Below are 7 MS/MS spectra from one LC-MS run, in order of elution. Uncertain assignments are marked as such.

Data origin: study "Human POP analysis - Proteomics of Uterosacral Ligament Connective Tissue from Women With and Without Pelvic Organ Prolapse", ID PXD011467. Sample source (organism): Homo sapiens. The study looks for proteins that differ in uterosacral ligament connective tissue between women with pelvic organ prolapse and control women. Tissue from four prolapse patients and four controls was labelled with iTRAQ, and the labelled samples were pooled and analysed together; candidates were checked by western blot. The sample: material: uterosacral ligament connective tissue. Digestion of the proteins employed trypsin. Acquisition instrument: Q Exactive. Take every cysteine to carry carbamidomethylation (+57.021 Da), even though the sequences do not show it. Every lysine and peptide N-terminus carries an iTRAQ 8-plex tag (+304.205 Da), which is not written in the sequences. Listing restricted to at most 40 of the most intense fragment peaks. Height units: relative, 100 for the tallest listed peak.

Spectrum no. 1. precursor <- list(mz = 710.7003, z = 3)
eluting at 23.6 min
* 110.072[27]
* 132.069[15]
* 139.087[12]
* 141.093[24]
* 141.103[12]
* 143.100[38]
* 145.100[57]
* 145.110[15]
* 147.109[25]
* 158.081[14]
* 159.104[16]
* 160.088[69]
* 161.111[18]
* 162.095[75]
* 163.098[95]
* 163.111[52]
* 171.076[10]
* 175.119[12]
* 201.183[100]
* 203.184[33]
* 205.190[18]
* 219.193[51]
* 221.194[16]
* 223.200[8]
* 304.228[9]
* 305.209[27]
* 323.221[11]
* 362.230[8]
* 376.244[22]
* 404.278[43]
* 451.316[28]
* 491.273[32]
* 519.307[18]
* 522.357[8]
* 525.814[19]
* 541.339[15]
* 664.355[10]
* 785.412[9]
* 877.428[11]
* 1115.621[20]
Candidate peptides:
#1 ADAEGESDLENSRK via the M+1 peak 65%
Marked peaks: 491.273 [b2]; 451.316 [y1]; 305.209 [intact tag]; 376.244 [b1]; 525.814 [y6^2]; 877.428 [b6]

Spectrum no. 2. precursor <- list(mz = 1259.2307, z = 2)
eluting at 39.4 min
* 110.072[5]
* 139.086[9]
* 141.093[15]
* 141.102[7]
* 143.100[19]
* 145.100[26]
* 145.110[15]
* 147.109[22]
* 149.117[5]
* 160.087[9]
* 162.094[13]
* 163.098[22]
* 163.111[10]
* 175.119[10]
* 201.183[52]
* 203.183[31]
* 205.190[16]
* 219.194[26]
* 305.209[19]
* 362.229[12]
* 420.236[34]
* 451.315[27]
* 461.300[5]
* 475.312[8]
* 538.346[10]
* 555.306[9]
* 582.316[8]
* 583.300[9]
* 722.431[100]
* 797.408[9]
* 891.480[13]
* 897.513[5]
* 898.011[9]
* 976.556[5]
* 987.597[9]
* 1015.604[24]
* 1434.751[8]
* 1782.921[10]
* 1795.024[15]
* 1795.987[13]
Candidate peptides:
#1 DYKPQVGVIADPSSK via the M+1 peak 80%
Marked peaks: 722.431 [y4]; 420.236 [b1]; 451.315 [y1]; 1015.604 [b3]; 305.209 [intact tag]; 1795.024 [b11]; 891.480 [y6-NH3]; 538.346 [y2]; 583.300 [b2]; 555.306 [a2]; 898.011 [b11^2]; 987.597 [a3]

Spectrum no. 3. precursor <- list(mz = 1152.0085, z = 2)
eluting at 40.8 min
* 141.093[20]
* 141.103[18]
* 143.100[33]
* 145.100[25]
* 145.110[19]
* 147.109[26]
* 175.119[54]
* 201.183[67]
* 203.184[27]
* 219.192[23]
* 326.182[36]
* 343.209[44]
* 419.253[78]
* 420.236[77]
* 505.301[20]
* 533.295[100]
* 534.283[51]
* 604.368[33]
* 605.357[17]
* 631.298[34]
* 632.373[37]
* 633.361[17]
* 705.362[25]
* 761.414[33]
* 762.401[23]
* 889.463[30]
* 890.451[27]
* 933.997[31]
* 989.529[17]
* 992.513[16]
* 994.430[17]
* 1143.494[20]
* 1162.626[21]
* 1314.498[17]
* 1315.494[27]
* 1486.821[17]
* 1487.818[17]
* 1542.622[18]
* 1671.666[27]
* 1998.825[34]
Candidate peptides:
#1 NNVEQ[Deamidated]VCCSFECQPAR 95%
Marked peaks: 533.295 [b2]; 419.253 [b1]; 175.119 [y1]; 343.209 [y3]; 632.373 [b3]; 326.182 [y3-NH3]; 631.298 [y5]; 761.414 [b4]; 604.368 [a3]; 890.451 [b5]; 1671.666 [y13]; 1315.494 [y10 13C]; 1143.494 [p-NH3^2]; 505.301 [a2]; 1542.622 [y12]; 1314.498 [y10]; 989.529 [b6]; 994.430 [y8]

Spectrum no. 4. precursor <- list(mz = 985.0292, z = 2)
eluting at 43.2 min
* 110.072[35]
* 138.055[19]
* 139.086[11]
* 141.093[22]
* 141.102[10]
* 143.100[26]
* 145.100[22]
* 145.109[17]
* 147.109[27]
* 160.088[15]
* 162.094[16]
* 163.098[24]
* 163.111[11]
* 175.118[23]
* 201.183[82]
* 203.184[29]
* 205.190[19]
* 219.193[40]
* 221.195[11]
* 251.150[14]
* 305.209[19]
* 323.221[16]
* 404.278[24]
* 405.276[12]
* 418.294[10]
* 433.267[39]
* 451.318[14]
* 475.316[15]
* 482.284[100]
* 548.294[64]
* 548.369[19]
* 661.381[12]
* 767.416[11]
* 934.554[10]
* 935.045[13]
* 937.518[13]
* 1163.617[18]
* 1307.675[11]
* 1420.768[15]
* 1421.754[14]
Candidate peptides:
#1 QDLGSPEGIAVDHLGR via the M+1 peak 99%
Marked peaks: 482.284 [y4]; 548.294 [b2]; 433.267 [b1]; 110.072 [imm H]; 175.118 [y1]; 1163.617 [y11]; 1420.768 [y14]; 937.518 [y9]; 661.381 [b3]; 405.276 [a1]; 1307.675 [y13]; 767.416 [y7]

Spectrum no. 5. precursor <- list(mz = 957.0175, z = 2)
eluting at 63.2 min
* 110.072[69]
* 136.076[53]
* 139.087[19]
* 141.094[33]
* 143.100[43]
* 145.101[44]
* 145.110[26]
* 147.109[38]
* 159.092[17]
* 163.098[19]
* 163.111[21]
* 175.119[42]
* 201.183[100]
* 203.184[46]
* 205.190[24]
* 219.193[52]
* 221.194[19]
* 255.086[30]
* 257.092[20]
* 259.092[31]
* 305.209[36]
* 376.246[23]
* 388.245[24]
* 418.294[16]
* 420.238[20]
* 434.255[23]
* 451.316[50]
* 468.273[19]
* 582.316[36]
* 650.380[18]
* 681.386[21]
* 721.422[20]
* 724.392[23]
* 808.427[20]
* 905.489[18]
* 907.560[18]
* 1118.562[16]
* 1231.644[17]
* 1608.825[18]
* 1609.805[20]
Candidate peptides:
#1 YNVLGAETVLNQMR via the M+1 peak 80%
Marked peaks: 136.076 [imm Y]; 175.119 [y1]; 305.209 [intact tag]; 582.316 [b2]; 681.386 [b3]; 468.273 [b1]; 905.489 [b6-NH3]; 1231.644 [y11]; 1118.562 [y10]

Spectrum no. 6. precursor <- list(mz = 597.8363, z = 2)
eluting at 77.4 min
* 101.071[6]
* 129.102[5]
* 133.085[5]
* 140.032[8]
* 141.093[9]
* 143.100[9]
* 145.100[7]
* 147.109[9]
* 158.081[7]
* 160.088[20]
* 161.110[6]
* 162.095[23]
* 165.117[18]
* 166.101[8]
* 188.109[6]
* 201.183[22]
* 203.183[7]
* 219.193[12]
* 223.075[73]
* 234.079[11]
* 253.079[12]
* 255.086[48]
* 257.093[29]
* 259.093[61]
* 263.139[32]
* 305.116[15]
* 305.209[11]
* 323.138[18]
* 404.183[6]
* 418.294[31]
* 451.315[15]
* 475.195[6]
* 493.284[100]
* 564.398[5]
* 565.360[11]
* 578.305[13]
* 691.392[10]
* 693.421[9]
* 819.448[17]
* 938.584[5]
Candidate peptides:
#1 GSELQLPF 60%
Marked peaks: 263.139 [y2]; 819.448 [b5]; 578.305 [b3]; 691.392 [b4]; 101.071 [imm Q]

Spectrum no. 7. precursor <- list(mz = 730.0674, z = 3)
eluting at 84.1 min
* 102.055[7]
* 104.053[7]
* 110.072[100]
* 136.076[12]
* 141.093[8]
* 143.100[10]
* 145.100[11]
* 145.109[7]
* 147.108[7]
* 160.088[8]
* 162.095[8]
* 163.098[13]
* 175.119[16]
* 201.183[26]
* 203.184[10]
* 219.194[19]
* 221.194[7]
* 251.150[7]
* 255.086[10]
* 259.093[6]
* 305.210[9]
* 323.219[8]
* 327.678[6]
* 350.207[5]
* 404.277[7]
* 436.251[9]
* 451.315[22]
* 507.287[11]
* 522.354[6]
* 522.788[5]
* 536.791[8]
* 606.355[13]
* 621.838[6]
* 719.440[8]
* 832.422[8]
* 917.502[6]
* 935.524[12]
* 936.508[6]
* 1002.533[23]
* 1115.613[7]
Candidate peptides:
#1 MAVISEHLGLSWAELAR via the M+1 peak 99%
Marked peaks: 110.072 [imm H]; 1002.533 [y9]; 175.119 [y1]; 606.355 [b3]; 935.524 [b6]; 507.287 [b2]; 305.210 [intact tag]; 436.251 [b1]; 719.440 [b4]; 536.791 [b7^2]; 832.422 [y7]; 102.055 [imm E]; 104.053 [imm M]; 1115.613 [y10]; 251.150 [HL internal]; 621.838 [b9^2]; 917.502 [b6-H2O]